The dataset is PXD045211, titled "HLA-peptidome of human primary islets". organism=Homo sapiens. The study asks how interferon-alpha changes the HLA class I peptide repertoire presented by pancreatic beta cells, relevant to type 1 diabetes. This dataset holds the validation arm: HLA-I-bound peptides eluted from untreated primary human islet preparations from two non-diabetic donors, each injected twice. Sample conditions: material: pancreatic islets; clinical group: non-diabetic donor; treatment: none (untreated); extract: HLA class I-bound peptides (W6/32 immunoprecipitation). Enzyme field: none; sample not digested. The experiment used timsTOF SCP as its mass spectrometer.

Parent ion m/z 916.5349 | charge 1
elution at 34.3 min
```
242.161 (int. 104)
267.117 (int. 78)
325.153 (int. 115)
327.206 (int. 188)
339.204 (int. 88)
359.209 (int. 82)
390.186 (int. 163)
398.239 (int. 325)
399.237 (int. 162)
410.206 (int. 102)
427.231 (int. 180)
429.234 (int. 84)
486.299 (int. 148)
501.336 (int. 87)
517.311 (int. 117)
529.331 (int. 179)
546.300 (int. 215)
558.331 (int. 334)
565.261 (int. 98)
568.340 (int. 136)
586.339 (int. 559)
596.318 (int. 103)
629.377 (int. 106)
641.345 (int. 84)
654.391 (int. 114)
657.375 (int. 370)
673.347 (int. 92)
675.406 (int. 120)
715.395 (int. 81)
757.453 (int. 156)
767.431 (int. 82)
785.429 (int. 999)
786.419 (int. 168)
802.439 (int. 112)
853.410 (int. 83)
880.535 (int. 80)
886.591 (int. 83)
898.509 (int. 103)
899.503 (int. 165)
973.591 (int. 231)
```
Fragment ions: int. VGGI = 327.206; b3 = 359.209; y6 = 558.331; b6-H2O = 568.340; b6 = 586.339; a7 = 629.377; b7 = 657.375; b8-H2O = 767.431; b8 = 785.429; b8 isotope = 786.419; p-H2O = 898.509; p-NH3 = 899.503
Possible peptides:
* KMVGGIAQI, highly likely
Chemical formula: C40H73N11O11S | Precursor mass error: +7.0 ppm | Share of listed intensity explained: 48% | Cleavages seen: 4 of 8 | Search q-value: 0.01 | From protein: Talin-1 (TLN1, Q9Y490) | Taxon: Homo sapiens | Stretches of unproven order: K1-V3, G4-I6